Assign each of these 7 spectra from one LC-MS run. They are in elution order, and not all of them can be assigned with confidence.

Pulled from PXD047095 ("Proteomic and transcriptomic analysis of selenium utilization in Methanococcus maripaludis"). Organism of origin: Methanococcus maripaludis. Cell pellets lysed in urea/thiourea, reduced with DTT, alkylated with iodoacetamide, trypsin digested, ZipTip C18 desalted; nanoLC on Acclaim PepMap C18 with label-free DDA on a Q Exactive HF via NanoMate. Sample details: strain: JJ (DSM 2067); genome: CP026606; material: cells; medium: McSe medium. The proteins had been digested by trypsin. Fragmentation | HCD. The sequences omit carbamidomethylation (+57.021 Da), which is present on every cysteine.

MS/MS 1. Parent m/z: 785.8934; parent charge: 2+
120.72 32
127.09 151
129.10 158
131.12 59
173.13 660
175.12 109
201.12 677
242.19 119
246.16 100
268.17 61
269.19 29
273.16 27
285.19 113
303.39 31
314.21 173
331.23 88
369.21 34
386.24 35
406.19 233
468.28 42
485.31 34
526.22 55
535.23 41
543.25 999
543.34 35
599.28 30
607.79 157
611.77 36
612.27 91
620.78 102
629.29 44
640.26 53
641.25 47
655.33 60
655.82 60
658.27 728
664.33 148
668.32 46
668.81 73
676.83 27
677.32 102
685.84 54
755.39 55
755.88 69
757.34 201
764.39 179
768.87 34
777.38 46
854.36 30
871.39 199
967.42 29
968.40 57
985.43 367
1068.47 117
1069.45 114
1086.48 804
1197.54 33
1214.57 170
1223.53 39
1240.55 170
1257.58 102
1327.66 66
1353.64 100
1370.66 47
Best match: TVIK[Carbamyl]TNNVDHCAR [very likely, 85%] / something unlisted [long shot, 15%]
Modifications: carbamylation on K4
Precursor mass error: +2.6 ppm
Labelled peaks: 175.12 [y(1)+]; 246.16 [y(2)+]; 406.19 [y(3)+]; 543.25 [y(4)+]; 658.27 [y(5)+]; 757.34 [y(6)+]; 871.39 [y(7)+]; 985.43 [y(8)+]; 1086.48 [y(9)+]; 1257.58 [y(10)+]; 629.29 [y(10)++]; 1370.66 [y(11)+]; 685.84 [y(11)++]; 201.12 [b(2)+]; 314.21 [b(3)+]; 485.31 [b(4)+]; 526.22 [y(4)-NH3+]; 640.26 [y(5)-H2O+]; 641.25 [y(5)-NH3+]; 854.36 [y(7)-NH3+]; 967.42 [y(8)-H2O+]; 968.40 [y(8)-NH3+]; 1068.47 [y(9)-H2O+]; 1069.45 [y(9)-NH3+]; 535.23 [y(9)-NH3++]; 1240.55 [y(10)-NH3+]; 620.78 [y(10)-NH3++]; 1353.64 [y(11)-NH3+]; 676.83 [y(11)-H2O++]; 677.32 [y(11)-NH3++]; 468.28 [b(4)-NH3+]; 173.13 [a(2)+]; 777.38 [precursor-NH3++]; 273.16 [int K[Carbamyl]T]; 285.19 [int IK[Carbamyl]]; 386.24 [int IK[Carbamyl]T]

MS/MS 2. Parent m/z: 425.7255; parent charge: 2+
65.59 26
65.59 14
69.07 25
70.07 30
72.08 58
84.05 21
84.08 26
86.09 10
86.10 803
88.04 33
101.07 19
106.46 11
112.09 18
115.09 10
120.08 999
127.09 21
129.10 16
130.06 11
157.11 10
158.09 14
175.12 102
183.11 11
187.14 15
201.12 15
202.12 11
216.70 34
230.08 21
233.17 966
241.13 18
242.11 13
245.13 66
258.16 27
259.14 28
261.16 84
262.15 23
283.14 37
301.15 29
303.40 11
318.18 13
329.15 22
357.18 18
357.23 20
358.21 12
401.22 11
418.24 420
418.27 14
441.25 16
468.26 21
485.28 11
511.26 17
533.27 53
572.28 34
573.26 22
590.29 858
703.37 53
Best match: FIGN[Deamidated]GVSR [near certain, 99%]
Modifications: deamidation on N4
Precursor mass error: +2.3 ppm
Labelled peaks: 175.12 [y(1)+]; 262.15 [y(2)+]; 418.24 [y(4)+]; 533.27 [y(5)+]; 590.29 [y(6)+]; 703.37 [y(7)+]; 261.16 [b(2)+]; 318.18 [b(3)+]; 157.11 [y(1)-H2O+]; 158.09 [y(1)-NH3+]; 245.13 [y(2)-NH3+]; 401.22 [y(4)-NH3+]; 573.26 [y(6)-NH3+]; 233.17 [a(2)+]; 230.08 [int GN[Deamidated]G]; 329.15 [int GN[Deamidated]GV]; 72.08 [imm. V]; 86.10 [imm. L/I]; 112.09 [imm. R-NH3]; 120.08 [imm. F]

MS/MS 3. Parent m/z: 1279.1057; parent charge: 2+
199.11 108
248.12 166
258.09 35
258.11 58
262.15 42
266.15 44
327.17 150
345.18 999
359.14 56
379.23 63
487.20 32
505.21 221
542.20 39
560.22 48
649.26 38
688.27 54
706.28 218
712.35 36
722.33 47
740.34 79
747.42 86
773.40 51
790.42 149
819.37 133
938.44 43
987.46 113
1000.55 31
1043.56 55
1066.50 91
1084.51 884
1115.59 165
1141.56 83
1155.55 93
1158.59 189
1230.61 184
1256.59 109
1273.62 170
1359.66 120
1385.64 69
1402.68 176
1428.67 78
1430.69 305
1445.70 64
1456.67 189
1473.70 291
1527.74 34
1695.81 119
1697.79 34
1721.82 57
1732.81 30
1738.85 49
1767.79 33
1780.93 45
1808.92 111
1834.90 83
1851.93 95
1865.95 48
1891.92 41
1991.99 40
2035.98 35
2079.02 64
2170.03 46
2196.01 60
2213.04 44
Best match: [Carbamyl]-KELGYRPGVDDEAPPALGGSCPTQ [very likely, 85%] / something unlisted [long shot, 15%]
Modifications: carbamylation on the N-terminus
Precursor mass error: +2.1 ppm
Organism: Methanococcus maripaludis
Labelled peaks: 248.12 [y(2)+]; 345.18 [y(3)+]; 505.21 [y(4)+]; 649.26 [y(6)+]; 706.28 [y(7)+]; 819.37 [y(8)+]; 987.46 [y(10)+]; 1084.51 [y(11)+]; 1155.55 [y(12)+]; 1767.79 [y(18)+]; 790.42 [b(6)+]; 1043.56 [b(9)+]; 1158.59 [b(10)+]; 1273.62 [b(11)+]; 1473.70 [b(13)+]; 1738.85 [b(16)+]; 1851.93 [b(17)+]; 2213.04 [b(21)+]; 327.17 [y(3)-H2O+]; 487.20 [y(4)-H2O+]; 688.27 [y(7)-H2O+]; 1066.50 [y(11)-H2O+]; 773.40 [b(6)-NH3+]; 1141.56 [b(10)-NH3+]; 1256.59 [b(11)-NH3+]; 1385.64 [b(12)-NH3+]; 1456.67 [b(13)-NH3+]; 1721.82 [b(16)-NH3+]; 1834.90 [b(17)-NH3+]; 1891.92 [b(18)-NH3+]; 2035.98 [b(20)-NH3+]; 2196.01 [b(21)-NH3+]; 1445.70 [a(13)+]; 199.11 [int PT]; 258.09 [int CP]; 266.15 [int APP]; 359.14 [int CPT]; 379.23 [int PPAL]

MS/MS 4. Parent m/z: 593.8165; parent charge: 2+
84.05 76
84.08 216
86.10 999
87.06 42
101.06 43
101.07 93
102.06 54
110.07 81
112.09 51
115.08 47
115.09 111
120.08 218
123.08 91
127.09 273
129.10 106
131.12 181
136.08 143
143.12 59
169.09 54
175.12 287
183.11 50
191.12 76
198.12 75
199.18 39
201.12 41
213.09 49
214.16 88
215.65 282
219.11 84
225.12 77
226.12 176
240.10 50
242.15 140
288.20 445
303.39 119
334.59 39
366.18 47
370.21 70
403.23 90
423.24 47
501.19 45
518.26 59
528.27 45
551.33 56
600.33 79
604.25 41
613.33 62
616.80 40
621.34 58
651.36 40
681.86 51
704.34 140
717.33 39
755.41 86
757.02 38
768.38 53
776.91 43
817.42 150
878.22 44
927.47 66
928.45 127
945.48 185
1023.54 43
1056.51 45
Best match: IQQLWDDIR [near certain, 99%]
Modifications: none
Precursor mass error: +3.6 ppm
Specificity: one end was not made by the enzyme
Labelled peaks: 175.12 [y(1)+]; 288.20 [y(2)+]; 403.23 [y(3)+]; 518.26 [y(4)+]; 704.34 [y(5)+]; 817.42 [y(6)+]; 945.48 [y(7)+]; 242.15 [b(2)+]; 370.21 [b(3)+]; 927.47 [y(7)-H2O+]; 928.45 [y(7)-NH3+]; 1056.51 [y(8)-NH3+]; 528.27 [y(8)-H2O++]; 225.12 [b(2)-NH3+]; 651.36 [b(5)-H2O+]; 214.16 [a(2)+]; 84.05 [imm. Q-NH3]; 86.10 [imm. L/I]; 101.07 [imm. Q]; 112.09 [imm. R-NH3]

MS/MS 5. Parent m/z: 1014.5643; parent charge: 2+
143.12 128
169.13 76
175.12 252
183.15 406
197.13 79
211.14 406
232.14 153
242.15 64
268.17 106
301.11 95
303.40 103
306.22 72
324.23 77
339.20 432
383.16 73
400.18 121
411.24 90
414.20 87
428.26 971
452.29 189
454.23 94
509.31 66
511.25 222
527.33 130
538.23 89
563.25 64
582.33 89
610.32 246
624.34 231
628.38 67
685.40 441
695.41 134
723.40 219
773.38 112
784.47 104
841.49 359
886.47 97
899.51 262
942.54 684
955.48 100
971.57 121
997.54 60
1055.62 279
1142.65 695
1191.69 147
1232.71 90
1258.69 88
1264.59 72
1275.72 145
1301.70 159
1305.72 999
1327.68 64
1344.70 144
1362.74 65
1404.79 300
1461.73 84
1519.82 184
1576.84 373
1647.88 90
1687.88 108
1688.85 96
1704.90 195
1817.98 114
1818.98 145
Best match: unassigned

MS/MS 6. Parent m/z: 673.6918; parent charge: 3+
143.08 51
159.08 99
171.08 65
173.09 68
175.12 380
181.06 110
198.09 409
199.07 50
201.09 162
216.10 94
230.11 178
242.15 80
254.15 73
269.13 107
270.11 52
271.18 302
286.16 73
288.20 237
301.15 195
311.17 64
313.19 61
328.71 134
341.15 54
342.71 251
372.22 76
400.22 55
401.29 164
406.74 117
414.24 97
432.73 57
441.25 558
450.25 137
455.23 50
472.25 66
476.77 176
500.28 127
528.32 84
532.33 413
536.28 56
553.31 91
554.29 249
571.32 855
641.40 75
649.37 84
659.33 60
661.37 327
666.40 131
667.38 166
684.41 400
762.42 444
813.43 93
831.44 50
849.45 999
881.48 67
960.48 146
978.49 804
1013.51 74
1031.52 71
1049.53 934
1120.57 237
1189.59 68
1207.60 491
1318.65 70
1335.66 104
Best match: [Carbamyl]-VKTQAIQSAAESTEMLLR [very likely, 85%] / something unlisted [long shot, 15%]
Modifications: carbamylation on the N-terminus
Precursor mass error: +3.4 ppm
Labelled peaks: 175.12 [y(1)+]; 288.20 [y(2)+]; 401.29 [y(3)+]; 532.33 [y(4)+]; 661.37 [y(5)+]; 762.42 [y(6)+]; 849.45 [y(7)+]; 978.49 [y(8)+]; 1049.53 [y(9)+]; 1120.57 [y(10)+]; 1207.60 [y(11)+]; 1335.66 [y(12)+]; 143.08 [b(1)+]; 271.18 [b(2)+]; 372.22 [b(3)+]; 500.28 [b(4)+]; 571.32 [b(5)+]; 286.16 [b(5)++]; 684.41 [b(6)+]; 342.71 [b(6)++]; 406.74 [b(7)++]; 450.25 [b(8)++]; 831.44 [y(7)-H2O+]; 960.48 [y(8)-H2O+]; 1031.52 [y(9)-H2O+]; 1189.59 [y(11)-H2O+]; 1318.65 [y(12)-NH3+]; 659.33 [y(12)-H2O++]; 254.15 [b(2)-NH3+]; 553.31 [b(5)-H2O+]; 554.29 [b(5)-NH3+]; 666.40 [b(6)-H2O+]; 667.38 [b(6)-NH3+]; 881.48 [b(8)-H2O+]; 441.25 [b(8)-H2O++]; 476.77 [b(9)-H2O++]; 159.08 [int SA]; 173.09 [int AE-CO]; 198.09 [int QS-H2O]; 201.09 [int AE]; 216.10 [int QS]; 230.11 [int TQ]; 242.15 [int IQ]; 301.15 [int TQA]; 313.19 [int QAI]; 400.22 [int AIQS]; 414.24 [int TQAI]

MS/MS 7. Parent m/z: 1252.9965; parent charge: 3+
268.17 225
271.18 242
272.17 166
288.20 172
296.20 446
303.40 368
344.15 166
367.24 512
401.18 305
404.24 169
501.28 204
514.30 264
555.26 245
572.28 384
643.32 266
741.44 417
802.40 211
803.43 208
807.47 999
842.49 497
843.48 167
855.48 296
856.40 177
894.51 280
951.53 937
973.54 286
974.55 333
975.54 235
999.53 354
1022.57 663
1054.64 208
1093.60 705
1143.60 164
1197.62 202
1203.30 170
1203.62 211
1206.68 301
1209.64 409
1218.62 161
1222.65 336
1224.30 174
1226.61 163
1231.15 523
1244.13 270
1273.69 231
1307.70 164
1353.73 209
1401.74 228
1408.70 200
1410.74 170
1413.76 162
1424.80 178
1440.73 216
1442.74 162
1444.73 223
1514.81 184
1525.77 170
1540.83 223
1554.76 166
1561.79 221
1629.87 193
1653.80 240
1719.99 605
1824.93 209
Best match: TVVLERHLSFGGGTWGGGM[Oxidation]GFPNIVVEKPADEILR as its M+2 isotope [toss-up, 50%] / something unlisted [toss-up, 50%]
Labelled peaks: 288.20 [y(2)+]; 1353.73 [b(13)+]; 1244.13 [b(24)++]; 271.18 [y(2)-NH3+]; 1222.65 [b(11)-NH3+]